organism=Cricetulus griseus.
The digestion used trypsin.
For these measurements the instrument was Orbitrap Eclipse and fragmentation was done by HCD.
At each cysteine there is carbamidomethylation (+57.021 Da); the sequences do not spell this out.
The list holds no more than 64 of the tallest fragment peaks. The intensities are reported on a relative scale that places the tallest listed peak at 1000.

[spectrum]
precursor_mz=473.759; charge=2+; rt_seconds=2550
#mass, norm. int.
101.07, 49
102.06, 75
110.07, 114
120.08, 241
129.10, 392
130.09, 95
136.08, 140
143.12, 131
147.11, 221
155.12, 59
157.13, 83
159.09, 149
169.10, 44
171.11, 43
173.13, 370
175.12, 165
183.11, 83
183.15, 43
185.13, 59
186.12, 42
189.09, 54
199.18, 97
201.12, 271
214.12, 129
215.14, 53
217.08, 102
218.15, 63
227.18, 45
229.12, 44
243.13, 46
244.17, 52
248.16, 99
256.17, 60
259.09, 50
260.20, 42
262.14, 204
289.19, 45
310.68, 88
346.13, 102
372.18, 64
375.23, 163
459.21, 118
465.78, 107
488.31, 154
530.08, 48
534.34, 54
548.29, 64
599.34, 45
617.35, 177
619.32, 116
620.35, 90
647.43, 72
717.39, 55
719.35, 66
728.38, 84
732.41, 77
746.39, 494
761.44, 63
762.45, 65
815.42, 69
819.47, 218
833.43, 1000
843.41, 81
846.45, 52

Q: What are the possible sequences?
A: LSEELLDK
Assignment confidence: 99%
Lower-ranked matches: n/a

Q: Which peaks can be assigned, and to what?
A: {"imm E": 102.06, "y1-H2O": 129.10, "y1-NH3": 130.09, "y1": 147.11, "a2": 173.13, "b2-H2O": 183.11, "internal-SE-CO": 189.09, "internal-LL-CO": 199.18, "b2": 201.12, "internal-EL-CO": 215.14, "internal-SE": 217.08, "internal-LL": 227.18, "internal-LD": 229.12, "internal-EL": 243.13, "internal-EE": 259.09, "y2": 262.14, "internal-SEE": 346.13, "internal-EEL": 372.18, "y3": 375.23, "b4": 459.21, "y4": 488.31, "y5-H2O": 599.34, "y5": 617.35, "y6-H2O": 728.38, "y6": 746.39, "y7-H2O": 815.42, "y7": 833.43}

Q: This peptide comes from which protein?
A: Cytochrome P450 20A1 isoform X3 (LOC100768685, A0A9J7F765), residues 153 to 160 (not unique: other genes encoding it, 1).

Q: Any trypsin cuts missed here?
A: It has none.

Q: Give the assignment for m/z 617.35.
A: Assignment for m/z 617.35: y5, i.e. the last 5 residues (ELLDK), charge 1+.